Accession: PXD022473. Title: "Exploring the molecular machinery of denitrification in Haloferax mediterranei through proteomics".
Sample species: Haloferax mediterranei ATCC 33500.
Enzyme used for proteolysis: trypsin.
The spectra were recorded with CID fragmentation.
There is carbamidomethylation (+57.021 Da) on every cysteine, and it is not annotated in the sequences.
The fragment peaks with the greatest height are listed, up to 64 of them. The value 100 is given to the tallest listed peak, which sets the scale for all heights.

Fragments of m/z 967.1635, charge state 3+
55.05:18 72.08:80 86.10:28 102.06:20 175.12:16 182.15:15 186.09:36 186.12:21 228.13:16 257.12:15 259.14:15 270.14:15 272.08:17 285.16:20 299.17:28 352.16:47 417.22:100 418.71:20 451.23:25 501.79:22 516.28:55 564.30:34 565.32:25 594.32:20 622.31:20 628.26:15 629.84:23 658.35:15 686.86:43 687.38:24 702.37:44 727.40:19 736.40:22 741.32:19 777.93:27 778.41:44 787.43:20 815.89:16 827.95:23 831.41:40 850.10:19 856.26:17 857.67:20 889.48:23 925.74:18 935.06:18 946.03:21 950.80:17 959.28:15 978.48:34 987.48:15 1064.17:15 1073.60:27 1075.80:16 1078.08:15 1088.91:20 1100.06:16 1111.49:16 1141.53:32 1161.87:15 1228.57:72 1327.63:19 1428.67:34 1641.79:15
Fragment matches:
y1 175.12
y3 417.22
y4 516.28
y5 702.37
y6 831.41
y7 978.48
y8 1141.53
y9 1228.57
y10 1327.63
y11 1428.67
y14 1641.79
y23^3+ 850.10
b3 352.16
b4 451.23
b5 564.30
b8 889.48
b9^2+ 501.79
b10 1073.60
b11^2+ 594.32
b12^2+ 629.84
b13^2+ 658.35
b14^2+ 686.86
b15^2+ 736.40
b15-H2O^2+ 727.40
b16-H2O^2+ 777.93
b16-NH3^2+ 778.41
b17-NH3^2+ 827.95
AN internal 186.09
VQ internal 228.13
ANA internal 257.12
AGGV internal 285.16
LAN internal 299.17
Imm-V 72.08
Imm-L/I 86.10
Peptide call: DVHVLPDILANAGGVTVSYFEWVQNR (high, 99%)
Modified residues: none
Molecular formula: C132H199N35O39
Calculated monoisotopic mass: 2898.4664 Da
Precursor error: +0.8 ppm
Bond coverage: 20 of 25
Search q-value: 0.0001
From protein: Glutamate dehydrogenase (gdhA1, I3R4R5)
Species: Haloferax mediterranei